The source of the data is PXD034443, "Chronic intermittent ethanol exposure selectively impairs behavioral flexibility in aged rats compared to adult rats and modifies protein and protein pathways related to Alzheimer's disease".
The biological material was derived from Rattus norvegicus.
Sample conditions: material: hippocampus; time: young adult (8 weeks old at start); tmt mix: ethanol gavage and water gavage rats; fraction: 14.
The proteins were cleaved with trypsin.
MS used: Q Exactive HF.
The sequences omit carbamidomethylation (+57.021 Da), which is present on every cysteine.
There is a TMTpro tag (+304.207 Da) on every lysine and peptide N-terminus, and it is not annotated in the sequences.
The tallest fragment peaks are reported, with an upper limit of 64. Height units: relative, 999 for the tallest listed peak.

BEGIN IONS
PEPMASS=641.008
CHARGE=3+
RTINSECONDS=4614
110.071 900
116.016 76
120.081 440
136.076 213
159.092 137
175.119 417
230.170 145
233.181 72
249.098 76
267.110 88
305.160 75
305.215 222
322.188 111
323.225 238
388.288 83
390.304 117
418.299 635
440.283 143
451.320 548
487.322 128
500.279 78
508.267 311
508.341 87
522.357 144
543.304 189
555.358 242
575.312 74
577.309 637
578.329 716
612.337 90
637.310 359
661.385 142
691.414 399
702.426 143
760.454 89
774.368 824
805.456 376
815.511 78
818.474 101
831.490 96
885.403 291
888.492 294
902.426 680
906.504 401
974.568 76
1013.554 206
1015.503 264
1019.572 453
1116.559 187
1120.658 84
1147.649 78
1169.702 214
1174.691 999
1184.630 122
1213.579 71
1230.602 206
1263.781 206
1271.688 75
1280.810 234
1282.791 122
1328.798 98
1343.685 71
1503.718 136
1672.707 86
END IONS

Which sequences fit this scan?
ICLNTLQHEWFR
Probability: 99%

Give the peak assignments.
175.119 [y1 +R], 322.188 [y2 +F], 508.267 [y3 +W], 637.310 [y4 +E], 774.368 [y5 +H], 902.426 [y6 +Q], 1015.503 [y7 +L], 1116.559 [y8 +T], 1230.602 [y9 +N], 1343.685 [y10 +L], 1503.718 [y11 +C], 418.299 [b1 +I], 578.329 [b2 +C], 691.414 [b3 +L], 805.456 [b4 +N], 906.504 [b5 +T], 1147.649 [b7 +LQ], 305.160 [y2-NH3], 885.403 [y6-NH3], 1213.579 [y9-NH3], 888.492 [b5-H2O], 390.304 [a1], 249.098 [internal-HE-H2O], 267.110 [internal-HE], 110.071 [imm. H], 120.081 [imm. F], 159.092 [imm. W], 305.215 [tag ion]

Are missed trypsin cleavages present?
There are none.

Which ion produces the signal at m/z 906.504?
The peak at m/z 906.504 is the ion b5, which here means the first 5 residues (ICLNT), charge 1+.